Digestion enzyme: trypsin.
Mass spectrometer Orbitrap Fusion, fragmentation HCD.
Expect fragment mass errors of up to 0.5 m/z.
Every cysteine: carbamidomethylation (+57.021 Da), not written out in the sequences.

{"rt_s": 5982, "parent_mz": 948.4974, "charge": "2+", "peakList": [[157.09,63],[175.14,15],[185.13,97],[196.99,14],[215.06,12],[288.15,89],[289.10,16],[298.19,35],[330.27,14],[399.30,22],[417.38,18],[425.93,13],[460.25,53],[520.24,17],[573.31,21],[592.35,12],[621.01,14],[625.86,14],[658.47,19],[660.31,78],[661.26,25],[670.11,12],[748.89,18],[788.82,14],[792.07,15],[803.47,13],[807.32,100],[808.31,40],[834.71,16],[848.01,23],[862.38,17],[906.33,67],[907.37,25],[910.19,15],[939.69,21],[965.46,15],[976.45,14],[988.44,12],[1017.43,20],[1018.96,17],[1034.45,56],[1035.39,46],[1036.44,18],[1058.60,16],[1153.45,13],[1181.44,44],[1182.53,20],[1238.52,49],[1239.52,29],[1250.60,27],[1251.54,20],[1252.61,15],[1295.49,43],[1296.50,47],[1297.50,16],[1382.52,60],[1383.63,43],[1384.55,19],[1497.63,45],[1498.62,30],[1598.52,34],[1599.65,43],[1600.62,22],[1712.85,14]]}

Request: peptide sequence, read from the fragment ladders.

In neutral form, the 2+ precursor at m/z 948.4974 has a mass of 1894.980 Da.

y series, read from the C-terminus, starting from water plus a proton (19.018):
y1 175.14: +156.12 = R
y2 288.15: +113.01 = L/I
y4 460.25: +172.10 = a gap consistent with A + T, or D + G
y5 573.31: +113.06 = L/I
y6 660.31: +87.00 = S
y7 807.32: +147.01 = F
y8 906.33: +99.01 = V
y9 1034.45: +128.12 = K/Q
y10 1181.44: +146.99 = F
y11 1238.52: +57.08 = G
y12 1295.49: +56.97 = G
y13 1382.52: +87.03 = S
y14 1497.63: +115.11 = D
y15 1598.52: +100.89 = T
From the last y ion up to MH+: 297.47 = a gap consistent with C(+57.02) + H

b ions read from the N-terminal end; the starting point is a proton (1.007):
b2 185.13: +184.12 = a gap consistent with A + L/I, or P + S
b3 298.19: +113.06 = L/I
b4 399.30: +101.11 = T
b 658.47: +259.17 = a gap consistent with C(+57.02) + V, or K/Q + M
b 862.38: +203.91 = a gap consistent with F + G, or G + M(+15.99)

Sequence with mass gaps: (184.12 Da)LTDSGGF(K/Q)VFSL(172.10 Da)LR. Any L could be I.

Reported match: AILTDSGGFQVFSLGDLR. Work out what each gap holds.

Gap 184.12 -> AI (184.121)
Gap 172.10 -> GD (172.048)
Total: 1894.979 Da calculated, 1894.980 Da from the precursor.

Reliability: firm
Assignments: {"a2": 157.09, "y1": 175.14, "b2": 185.13, "y2": 288.15, "b3": 298.19, "b4": 399.30, "y4": 460.25, "y5": 573.31, "b7": 658.47, "y6": 660.31, "y6 iso1": 661.26, "y7": 807.32, "y7 iso1": 808.31, "b9": 862.38, "y8": 906.33, "y8 iso1": 907.37, "prec-H2O++": 939.69, "y9-NH3": 1017.43, "y9": 1034.45, "y9 iso1": 1035.39, "y10": 1181.44, "y10 iso1": 1182.53, "y11": 1238.52, "y11 iso1": 1239.52, "y12": 1295.49, "y13": 1382.52, "y13 iso1": 1383.63, "y14": 1497.63, "y14 iso1": 1498.62, "y15": 1598.52}